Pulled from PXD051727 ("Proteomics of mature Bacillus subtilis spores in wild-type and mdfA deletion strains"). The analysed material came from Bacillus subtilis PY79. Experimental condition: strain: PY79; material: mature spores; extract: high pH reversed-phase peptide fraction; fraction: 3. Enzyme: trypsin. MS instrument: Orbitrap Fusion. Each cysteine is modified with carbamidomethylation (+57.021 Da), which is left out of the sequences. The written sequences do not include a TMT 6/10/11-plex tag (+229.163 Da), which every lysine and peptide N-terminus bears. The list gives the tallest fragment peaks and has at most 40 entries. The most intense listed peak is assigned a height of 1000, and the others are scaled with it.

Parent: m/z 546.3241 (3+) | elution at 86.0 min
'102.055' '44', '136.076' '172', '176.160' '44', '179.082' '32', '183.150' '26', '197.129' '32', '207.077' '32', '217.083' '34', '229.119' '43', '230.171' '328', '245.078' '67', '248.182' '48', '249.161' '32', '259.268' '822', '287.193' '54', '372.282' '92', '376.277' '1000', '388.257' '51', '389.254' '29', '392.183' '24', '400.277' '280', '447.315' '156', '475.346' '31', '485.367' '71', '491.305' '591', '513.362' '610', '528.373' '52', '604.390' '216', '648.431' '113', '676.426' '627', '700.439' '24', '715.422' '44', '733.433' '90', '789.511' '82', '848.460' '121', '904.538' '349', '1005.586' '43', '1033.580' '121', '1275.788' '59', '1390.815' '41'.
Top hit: GIIYIDEIDK
Assignment confidence: 0.99
Alternative assignments: none found
Modifications: only the fixed ones
Chemical formula: C70[13C]8H127N13[15N]2O22
Explained intensity: 78%
Species: Bacillus subtilis
Neutral mass: 1635.950 Da
Stretches of unproven order: none
Fragment assignments:
'102.055' '44' immonium E, '136.076' '172' immonium Y, '176.160' '44' unknown, '179.082' '32' unknown, '183.150' '26' unknown, '197.129' '32' unknown, '207.077' '32' unknown, '217.083' '34' internal DE-CO, '229.119' '43' internal ID, '230.171' '328' whole tag, '245.078' '67' internal DE, '248.182' '48' unknown, '249.161' '32' unknown, '259.268' '822' unknown, '287.193' '54' b1, '372.282' '92' a2, '376.277' '1000' y1, '388.257' '51' unknown, '389.254' '29' unknown, '392.183' '24' internal YID, '400.277' '280' b2, '447.315' '156' unknown, '475.346' '31' unknown, '485.367' '71' a3, '491.305' '591' y2, '513.362' '610' b3, '528.373' '52' unknown, '604.390' '216' y3, '648.431' '113' a4, '676.426' '627' b4, '700.439' '24' unknown, '715.422' '44' y4-H2O, '733.433' '90' y4, '789.511' '82' b5, '848.460' '121' y5, '904.538' '349' b6, '1005.586' '43' a7, '1033.580' '121' b7, '1275.788' '59' unknown, '1390.815' '41' unknown.